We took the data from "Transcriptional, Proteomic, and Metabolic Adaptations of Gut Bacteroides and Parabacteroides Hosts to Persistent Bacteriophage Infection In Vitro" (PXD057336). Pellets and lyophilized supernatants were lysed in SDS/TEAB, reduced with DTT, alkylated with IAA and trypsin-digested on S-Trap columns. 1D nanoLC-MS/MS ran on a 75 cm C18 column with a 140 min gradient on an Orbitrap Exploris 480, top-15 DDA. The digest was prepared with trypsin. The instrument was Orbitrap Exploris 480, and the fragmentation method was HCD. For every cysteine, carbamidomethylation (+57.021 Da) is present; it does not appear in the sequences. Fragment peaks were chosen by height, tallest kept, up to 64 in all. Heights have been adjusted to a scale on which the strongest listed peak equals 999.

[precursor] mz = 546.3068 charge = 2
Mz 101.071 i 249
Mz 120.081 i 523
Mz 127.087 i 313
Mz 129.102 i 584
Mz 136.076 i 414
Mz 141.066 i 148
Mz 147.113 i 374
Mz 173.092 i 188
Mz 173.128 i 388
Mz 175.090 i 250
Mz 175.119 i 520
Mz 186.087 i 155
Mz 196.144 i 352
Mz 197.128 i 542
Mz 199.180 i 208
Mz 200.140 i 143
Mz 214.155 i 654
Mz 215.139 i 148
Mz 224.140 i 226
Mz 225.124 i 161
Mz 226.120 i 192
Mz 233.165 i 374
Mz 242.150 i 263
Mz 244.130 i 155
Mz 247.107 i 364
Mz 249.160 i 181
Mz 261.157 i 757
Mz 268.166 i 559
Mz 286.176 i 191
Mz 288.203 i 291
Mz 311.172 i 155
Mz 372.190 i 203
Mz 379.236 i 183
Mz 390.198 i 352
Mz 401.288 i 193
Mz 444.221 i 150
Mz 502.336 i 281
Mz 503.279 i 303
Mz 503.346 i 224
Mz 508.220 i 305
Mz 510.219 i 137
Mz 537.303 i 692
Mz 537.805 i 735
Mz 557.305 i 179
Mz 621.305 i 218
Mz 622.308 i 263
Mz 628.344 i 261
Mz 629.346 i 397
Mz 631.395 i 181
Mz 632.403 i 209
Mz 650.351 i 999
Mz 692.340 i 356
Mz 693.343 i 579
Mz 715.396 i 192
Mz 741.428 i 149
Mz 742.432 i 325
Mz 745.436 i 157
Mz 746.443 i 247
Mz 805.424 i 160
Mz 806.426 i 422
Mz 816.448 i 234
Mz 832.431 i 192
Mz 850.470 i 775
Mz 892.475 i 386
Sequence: QLSIFLENK (0.98)
Calculated monoisotopic mass: 1090.6023 Da
Error: -2.9 ppm
Matched intensity: 39%
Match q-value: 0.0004
Neutral mass: 1090.599 Da
Explained peaks: 101.071 = a1, 120.081 = F immonium, 129.102 = y1-H2O, 147.113 = y1, 214.155 = a2, 224.140 = b2-H2O, 225.124 = b2-NH3, 242.150 = b2, 244.130 = y2-NH3, 261.157 = y2, 311.172 = b3-H2O, 372.190 = y3-H2O, 390.198 = y3, 503.279 = y4, 537.303 = precursor-H2O^2, 537.805 = precursor-H2O^2 13C, 650.351 = y5, 850.470 = y7